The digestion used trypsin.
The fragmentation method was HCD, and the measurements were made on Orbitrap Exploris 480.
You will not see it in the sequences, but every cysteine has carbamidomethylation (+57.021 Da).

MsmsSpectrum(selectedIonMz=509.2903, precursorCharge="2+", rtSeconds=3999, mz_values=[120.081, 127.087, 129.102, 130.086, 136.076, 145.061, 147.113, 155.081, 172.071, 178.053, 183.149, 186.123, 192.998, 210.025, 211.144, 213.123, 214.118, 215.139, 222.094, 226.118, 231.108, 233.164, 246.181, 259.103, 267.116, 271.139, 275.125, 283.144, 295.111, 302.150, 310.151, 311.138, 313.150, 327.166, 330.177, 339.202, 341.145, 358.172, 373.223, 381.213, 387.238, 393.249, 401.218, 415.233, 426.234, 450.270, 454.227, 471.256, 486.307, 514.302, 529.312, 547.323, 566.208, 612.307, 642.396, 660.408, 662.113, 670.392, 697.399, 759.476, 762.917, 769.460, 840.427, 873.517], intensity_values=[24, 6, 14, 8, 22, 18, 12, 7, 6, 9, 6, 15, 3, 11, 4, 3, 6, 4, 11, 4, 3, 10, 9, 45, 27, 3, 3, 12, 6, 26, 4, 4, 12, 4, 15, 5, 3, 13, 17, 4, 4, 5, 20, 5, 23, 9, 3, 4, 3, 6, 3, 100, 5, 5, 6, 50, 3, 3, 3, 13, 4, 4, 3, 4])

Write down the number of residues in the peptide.
10 amino acid residues.

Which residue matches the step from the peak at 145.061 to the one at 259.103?
Difference 114.042, in line with asparagine (N) (residue mass 114.043).

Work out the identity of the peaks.
147.113 y1 +K
246.181 y2 +V
393.249 y3 +F
450.270 y4 +G
547.323 y5 +P
660.408 y6 +L
759.476 y7 +V
873.517 y8 +N
145.061 b2 +SG
259.103 b3 +N
358.172 b4 +V
471.256 b5 +L
129.102 y1-H2O
130.086 y1-NH3
341.145 b4-NH3
454.227 b5-NH3
231.108 a3
330.177 a4
127.087 internal-PG-CO
155.081 internal-PG
172.071 internal-GN
183.149 internal-LP-CO
186.123 internal-NV-CO
211.144 internal-LP
214.118 internal-NV
271.139 internal-GNV
302.150 internal-PGF
401.218 internal-PGFV
415.233 internal-LPGF
120.081 F immonium

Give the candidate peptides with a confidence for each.
SGNVLPGFVK [0.99]

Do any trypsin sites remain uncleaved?
No missed sites.

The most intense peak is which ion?
That's y5 at m/z 547.323, in other words the last 5 residues (PGFVK), charge 1+.